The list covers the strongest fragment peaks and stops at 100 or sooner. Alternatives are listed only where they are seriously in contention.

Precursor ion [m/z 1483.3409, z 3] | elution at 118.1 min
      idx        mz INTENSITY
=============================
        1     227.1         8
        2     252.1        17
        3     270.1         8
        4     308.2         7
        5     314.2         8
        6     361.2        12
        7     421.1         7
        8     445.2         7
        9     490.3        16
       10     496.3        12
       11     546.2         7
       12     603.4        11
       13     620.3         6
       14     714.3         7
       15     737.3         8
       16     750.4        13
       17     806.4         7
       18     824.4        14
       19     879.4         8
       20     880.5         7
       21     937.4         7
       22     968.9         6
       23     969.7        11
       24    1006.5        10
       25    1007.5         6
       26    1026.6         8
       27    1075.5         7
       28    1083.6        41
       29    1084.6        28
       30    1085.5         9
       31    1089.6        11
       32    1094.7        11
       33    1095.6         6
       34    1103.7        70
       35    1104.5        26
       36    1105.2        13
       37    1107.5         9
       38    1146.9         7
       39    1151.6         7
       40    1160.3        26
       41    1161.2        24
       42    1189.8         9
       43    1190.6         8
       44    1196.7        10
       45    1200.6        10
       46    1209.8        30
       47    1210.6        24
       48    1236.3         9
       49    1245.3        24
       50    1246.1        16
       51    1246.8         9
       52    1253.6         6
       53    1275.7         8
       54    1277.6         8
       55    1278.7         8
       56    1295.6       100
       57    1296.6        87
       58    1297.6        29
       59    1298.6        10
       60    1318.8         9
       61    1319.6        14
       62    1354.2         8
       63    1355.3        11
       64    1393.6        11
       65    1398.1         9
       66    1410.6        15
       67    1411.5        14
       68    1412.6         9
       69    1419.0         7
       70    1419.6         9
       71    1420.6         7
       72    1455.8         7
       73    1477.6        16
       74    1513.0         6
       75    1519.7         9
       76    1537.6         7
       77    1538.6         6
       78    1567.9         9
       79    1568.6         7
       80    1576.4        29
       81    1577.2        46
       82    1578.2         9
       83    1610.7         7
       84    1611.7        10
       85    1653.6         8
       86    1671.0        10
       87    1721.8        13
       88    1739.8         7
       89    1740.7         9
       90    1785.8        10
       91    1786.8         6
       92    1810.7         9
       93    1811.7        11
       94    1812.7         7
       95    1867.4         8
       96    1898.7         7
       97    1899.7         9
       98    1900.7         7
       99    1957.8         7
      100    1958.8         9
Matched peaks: y11 1295.6; y11 iso1 1296.6; b27(2+) 1577.2; y9 1083.6; y9 iso1 1084.6; b18(2+) 1104.5; prec-18(3+) 1477.6; y4 490.3; b21(2+) or y22(2+) 1246.1; y12 or b11 1410.6; b22(2+) 1319.6; y15-18 1721.8; y6 750.4; y3 361.2; b23(2+) 1355.3; y5 603.4; b11-17 or y12-17 1393.6; y16 iso1 1811.7; y25(2+) 1398.1; b24(2+) 1419.6; y16 1810.7; y27(2+) or b26(2+) 1519.7; y21(2+) 1189.8; y8 1026.6; y7 879.4; y11-17 1278.7; y11-18 1277.6; y14 1610.7; y15 1739.8; a10 1253.6
Proposed sequence: LKPESM[Oxidation]YETWED[Methyl]DMDGIHIVAFAEEADPDGFEFLETLK (confidence 0.25) or LKPESM[Oxidation]YETWEDD[Methyl]MDGIHIVAFAEEADPDGFEFLETLK (confidence 0.25) or LKPESM[Oxidation]YETWE[Methyl]DDMDGIHIVAFAEEADPDGFEFLETLK (confidence 0.20) or LKPESM[Oxidation]YETWEDDMD[Methyl]GIHIVAFAEEADPDGFEFLETLK (confidence 0.10)
The doubt is over which residue is modified.
Neutral mass: 4447.001 Da

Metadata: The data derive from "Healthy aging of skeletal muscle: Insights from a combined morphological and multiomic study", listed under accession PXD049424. Source species: Homo sapiens. Sample conditions: material: skeletal muscle biopsy; clinical group: healthy (no neuromuscular disorder); extract: whole tissue protein lysate, tryptic digest. Protease: trypsin. Precursors were fragmented using HCD; instrument: Orbitrap Fusion Lumos. Fragment m/z values are accurate only to about 0.5.